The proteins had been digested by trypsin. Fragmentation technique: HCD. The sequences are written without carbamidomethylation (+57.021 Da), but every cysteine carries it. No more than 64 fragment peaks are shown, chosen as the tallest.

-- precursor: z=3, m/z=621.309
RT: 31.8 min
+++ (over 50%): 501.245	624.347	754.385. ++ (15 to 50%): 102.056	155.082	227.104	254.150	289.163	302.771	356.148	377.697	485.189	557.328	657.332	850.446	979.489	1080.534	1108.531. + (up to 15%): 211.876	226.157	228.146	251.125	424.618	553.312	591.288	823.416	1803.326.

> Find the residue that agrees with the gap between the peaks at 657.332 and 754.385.
Observed 97.053, residue mass 97.053, matched to proline (P).

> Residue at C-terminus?
Arginine, R.

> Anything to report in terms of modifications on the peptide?
None to report.

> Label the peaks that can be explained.
y(2) = 289.163 | y(4) = 501.245 | y(4)++ = 251.125 | y(6) = 657.332 | y(7) = 754.385 | y(7)++ = 377.697 | b(2) = 228.146 | b(5) = 553.312 | b(6) = 624.347 | b(8) = 850.446 | b(9) = 979.489 | b(10) = 1108.531 | a(10) = 1080.534 | int PG = 155.082 | int PE = 227.104 | int PGV = 254.150 | int PEE = 356.148 | int PEEE = 485.189 | imm(E) = 102.056

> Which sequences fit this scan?
ARPEVAPEEEPGVPDNR
Match confidence: near certain

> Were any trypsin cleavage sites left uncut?
There are none.

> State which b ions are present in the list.
b2, b5, b6, b8, b9 and b10.